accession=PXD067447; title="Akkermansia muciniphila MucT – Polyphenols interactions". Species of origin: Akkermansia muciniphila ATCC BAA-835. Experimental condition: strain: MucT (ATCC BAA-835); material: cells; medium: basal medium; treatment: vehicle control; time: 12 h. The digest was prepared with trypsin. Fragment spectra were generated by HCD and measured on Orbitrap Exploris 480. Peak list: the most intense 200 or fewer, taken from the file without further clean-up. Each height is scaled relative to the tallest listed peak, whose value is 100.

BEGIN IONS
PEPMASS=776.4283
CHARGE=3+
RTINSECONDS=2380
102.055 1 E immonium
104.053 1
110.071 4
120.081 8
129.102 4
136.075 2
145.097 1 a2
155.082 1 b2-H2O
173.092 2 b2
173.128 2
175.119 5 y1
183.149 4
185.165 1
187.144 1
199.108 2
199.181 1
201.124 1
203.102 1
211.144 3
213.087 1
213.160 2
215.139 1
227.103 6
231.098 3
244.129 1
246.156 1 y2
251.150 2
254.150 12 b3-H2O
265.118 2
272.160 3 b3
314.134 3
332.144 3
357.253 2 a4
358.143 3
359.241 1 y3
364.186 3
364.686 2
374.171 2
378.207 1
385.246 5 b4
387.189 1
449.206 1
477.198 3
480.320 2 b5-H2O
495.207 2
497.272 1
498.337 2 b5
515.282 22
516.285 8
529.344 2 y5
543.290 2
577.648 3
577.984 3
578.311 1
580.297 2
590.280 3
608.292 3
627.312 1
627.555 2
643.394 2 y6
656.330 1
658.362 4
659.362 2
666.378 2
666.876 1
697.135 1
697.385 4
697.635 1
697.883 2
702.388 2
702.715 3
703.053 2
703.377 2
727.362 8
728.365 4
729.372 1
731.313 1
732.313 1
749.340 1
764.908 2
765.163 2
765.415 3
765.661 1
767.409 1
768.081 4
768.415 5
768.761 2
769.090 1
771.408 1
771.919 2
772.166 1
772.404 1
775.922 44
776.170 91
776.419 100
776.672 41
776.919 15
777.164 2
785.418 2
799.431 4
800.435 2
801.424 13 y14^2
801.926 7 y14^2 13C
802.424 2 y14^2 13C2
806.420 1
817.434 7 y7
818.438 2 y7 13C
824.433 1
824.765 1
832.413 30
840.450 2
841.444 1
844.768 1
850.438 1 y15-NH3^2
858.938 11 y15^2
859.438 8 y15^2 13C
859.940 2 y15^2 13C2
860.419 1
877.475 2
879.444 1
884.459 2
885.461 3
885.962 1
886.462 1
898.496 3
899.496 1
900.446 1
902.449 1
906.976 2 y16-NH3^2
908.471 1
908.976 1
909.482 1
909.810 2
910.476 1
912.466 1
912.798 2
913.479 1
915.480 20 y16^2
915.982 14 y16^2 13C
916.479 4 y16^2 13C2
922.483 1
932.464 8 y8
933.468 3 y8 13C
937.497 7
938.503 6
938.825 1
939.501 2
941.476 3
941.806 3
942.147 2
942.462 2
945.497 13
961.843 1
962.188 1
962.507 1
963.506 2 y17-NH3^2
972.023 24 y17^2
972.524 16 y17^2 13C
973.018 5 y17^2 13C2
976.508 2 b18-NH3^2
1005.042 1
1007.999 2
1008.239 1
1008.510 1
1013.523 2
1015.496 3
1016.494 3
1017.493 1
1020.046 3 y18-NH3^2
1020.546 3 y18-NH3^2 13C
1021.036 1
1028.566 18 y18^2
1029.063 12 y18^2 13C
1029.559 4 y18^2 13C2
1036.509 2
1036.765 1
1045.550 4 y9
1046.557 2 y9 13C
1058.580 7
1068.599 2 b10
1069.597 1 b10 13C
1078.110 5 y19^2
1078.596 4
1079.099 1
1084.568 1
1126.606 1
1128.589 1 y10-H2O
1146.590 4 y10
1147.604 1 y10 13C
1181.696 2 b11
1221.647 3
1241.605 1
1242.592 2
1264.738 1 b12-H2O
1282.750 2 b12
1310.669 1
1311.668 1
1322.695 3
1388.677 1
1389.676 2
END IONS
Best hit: ATVLLIDGREITIDC(+71.04)NGLLAR
Reliability: 90%
PTMs: propionamide on C15 | Calculated monoisotopic mass: 2326.2679 Da | Mass error: -2.1 ppm | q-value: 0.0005 | Source protein: Peptide deformylase (def, B2UN70) | Species: Akkermansia muciniphila | Neutral mass: 2326.263 Da | Order not shown by the fragments: A1-T2, G8-E10, G17-L18